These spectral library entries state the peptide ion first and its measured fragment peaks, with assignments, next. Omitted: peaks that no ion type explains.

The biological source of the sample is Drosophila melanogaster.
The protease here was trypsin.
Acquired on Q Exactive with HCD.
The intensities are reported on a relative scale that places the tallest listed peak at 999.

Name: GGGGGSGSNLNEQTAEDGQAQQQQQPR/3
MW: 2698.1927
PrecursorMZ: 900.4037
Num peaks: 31
101.0713 107 imm(Q)
173.0921 61 TA internal
175.1189 139 y(1)+
186.0872 71 GQ internal
200.1028 60 QA internal
201.0854 52 AE internal
255.1441 56 y(2)-NH3+
257.1239 125 QQ internal
272.1714 999 y(2)+
301.1149 64 DGQ internal
355.1353 100 b(6)-H2O+
372.1503 74 NEQ internal
385.1842 75 QQQ internal
400.2300 290 y(3)+
499.1883 63 b(8)-H2O+
528.2891 237 y(4)+
639.3250 54 y(5)-NH3+
656.3472 313 y(5)+
726.3164 66 b(10)-H2O+
727.3010 72 b(10)-NH3+
744.3264 92 b(10)+
767.3799 98 y(6)-NH3+
784.4083 324 y(6)+
895.4421 84 y(7)-NH3+
912.4653 331 y(7)+
966.4779 62 y(8)-NH3+
983.5015 382 y(8)+
987.4104 54 b(12)+
1168.5803 129 y(10)+
1283.6157 99 y(11)+
1412.6472 60 y(12)+
Match probability: 99%

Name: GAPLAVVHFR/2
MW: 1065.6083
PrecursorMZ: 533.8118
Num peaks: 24
101.0711 124 a(2)+
110.0714 210 imm(H)
120.0807 198 imm(F)
129.0657 75 b(2)+
157.1331 130 LA-CO internal
175.1185 226 y(1)+
183.1487 731 PL-CO internal
185.1281 73 LA internal
211.1435 379 PL internal
226.1181 210 b(3)+
282.1804 266 APL internal
322.1858 90 y(2)+
339.2018 70 b(4)+
364.7126 99 y(6)++
381.2486 78 PLAV internal
421.2544 70 y(7)++
442.2192 62 y(3)-NH3+
459.2451 216 y(3)+
469.7812 255 y(8)++
558.3127 386 y(4)+
657.3810 455 y(5)+
728.4181 999 y(6)+
841.5022 409 y(7)+
938.5531 131 y(8)+
Match probability: 99%

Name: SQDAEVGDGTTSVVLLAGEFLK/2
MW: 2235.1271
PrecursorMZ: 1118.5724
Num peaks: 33
147.1127 150 y(1)+
159.0765 148 GT internal
187.0712 286 DA internal
201.0870 225 AE internal
201.1233 132 EV-CO internal
216.0977 723 b(2)+
229.1183 154 EV internal
260.1969 137 y(2)+
313.1144 125 b(3)-H2O+
314.0978 201 b(3)-NH3+
316.1136 693 DAE internal
331.1245 999 b(3)+
334.1389 119 GEF internal
384.1504 159 b(4)-H2O+
385.1320 197 b(4)-NH3+
402.1615 452 b(4)+
407.2653 229 y(3)+
513.1907 301 b(5)-H2O+
514.1812 121 b(5)-NH3+
531.2039 540 b(5)+
593.3290 573 y(5)+
630.2739 160 b(6)+
664.3666 711 y(6)+
777.4508 471 y(7)+
890.5349 480 y(8)+
989.6027 390 y(9)+
1088.6677 154 y(10)+
1175.7085 205 y(11)+
1276.7529 222 y(12)+
1434.8230 341 y(14)+
1549.8457 122 y(15)+
1606.8708 856 y(16)+
1705.9369 263 y(17)+
Match probability: 99%

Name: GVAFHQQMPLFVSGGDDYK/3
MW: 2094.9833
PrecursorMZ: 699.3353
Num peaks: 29
101.0713 91 imm(Q)
104.0532 158 imm(M)
110.0715 224 imm(H)
120.0810 999 imm(F)
129.1024 437 a(2)+
130.0863 105 y(1)-NH3+
136.0757 365 imm(Y)
147.1127 180 y(1)+
157.0971 88 b(2)+
183.1491 304 PL-CO internal
187.1077 206 VS internal
211.1440 232 PL internal
233.1650 199 LF-CO internal
261.1596 89 LF internal
310.1760 390 y(2)+
318.1806 164 VAF internal
345.1034 84 GGDD internal
358.2117 94 PLF internal
425.2027 99 y(3)+
498.7383 78 b(9)++
640.3221 119 b(6)+
654.2719 289 y(6)+
741.3041 674 y(7)+
768.3779 243 b(7)+
840.3716 287 y(8)+
899.4182 341 b(8)+
987.4417 220 y(9)+
1109.5570 155 b(10)+
1197.5804 80 y(11)+
Match probability: 99%